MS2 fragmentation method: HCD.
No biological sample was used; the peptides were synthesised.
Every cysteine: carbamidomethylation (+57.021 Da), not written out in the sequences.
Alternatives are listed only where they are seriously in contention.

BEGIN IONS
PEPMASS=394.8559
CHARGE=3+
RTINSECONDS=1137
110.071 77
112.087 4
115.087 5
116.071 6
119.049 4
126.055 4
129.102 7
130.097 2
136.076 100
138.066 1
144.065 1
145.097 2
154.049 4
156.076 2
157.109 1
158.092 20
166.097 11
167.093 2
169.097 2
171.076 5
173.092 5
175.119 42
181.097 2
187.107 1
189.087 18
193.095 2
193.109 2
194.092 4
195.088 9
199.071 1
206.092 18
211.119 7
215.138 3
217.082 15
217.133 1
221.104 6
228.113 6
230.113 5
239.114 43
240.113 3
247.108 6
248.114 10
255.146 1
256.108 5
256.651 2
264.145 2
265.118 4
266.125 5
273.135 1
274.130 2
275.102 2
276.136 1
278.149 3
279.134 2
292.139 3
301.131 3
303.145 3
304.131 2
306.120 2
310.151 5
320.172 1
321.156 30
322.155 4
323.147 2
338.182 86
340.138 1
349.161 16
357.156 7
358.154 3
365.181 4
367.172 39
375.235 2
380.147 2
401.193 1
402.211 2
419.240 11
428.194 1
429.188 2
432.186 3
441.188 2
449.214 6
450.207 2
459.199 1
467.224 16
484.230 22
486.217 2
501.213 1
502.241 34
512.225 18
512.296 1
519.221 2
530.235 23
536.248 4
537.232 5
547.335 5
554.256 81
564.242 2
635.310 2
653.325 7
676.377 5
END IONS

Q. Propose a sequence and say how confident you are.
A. HTAGYVSEYR [confident]

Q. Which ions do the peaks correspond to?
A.
Imm-Y 136.076
y2 338.182
y4 554.256
Imm-H 110.071
b2 239.114
y1 175.119
b4 367.172
a5 502.241
y2-NH3 321.156
b5 530.235
y1-NH3 158.092
b5-H2O 512.225
internal SE-CO 189.087
b4-H2O 349.161
y3 467.224
internal SE 217.082
y5 653.325
a2 211.119
y3-H2O 449.214
b2-H2O 221.104
internal TAG 230.113
internal TA 173.092
y4-NH3 537.232
b3 310.151
y4-H2O 536.248
Imm-R-NH3 112.087
b3-H2O 292.139
y5-H2O 635.310
internal TA-CO 145.097
internal SEY 380.147
internal VS-H2O 169.097
y1-H2O 157.109
y2-H2O 320.172
internal VS 187.107
internal SE-H2O 199.071

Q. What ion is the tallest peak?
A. The peak at m/z 136.076 is assigned to Imm-Y, which represents the immonium ion of tyrosine.